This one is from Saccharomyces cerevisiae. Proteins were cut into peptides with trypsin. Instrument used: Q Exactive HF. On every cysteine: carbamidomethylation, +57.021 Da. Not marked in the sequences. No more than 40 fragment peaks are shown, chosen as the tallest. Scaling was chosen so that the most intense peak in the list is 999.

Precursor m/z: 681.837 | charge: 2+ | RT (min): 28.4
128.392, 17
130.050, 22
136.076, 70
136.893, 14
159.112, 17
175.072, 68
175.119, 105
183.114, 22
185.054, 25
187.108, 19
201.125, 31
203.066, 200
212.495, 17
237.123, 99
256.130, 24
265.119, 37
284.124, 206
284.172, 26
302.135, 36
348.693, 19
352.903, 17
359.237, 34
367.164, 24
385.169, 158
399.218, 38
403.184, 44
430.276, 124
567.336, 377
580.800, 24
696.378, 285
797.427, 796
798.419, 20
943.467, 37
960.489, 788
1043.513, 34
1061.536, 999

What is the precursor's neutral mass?
1361.659 Da [(m/z − 1.00728) × 2].

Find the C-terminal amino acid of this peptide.
R = arginine.

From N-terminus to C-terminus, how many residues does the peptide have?
A total of 11 residues.

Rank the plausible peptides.
DSVTYTEHAK[Propionyl]R
Reliability: good, 90%
Alternatives: n/a

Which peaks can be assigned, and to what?
mz,ion
175.12,y1
359.24,y2
430.28,y3
567.34,y4
696.38,y5
348.69,y5++
797.43,y6
399.22,y6++
960.49,y7
1061.54,y8
580.80,y9++
203.07,b2
302.14,b3
403.18,b4
943.47,y7-NH3
185.05,b2-H2O
284.12,b3-H2O
385.17,b4-H2O
175.07,a2
159.11,SV-CO internal
183.11,VT-H2O internal
187.11,SV internal
201.13,VT internal
237.12,TY-CO internal
265.12,TY internal
136.08,Y immonium

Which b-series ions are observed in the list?
b2, b3 and b4.

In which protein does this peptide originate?
Histone H4 (HHF1, P02309), residues 69 to 79.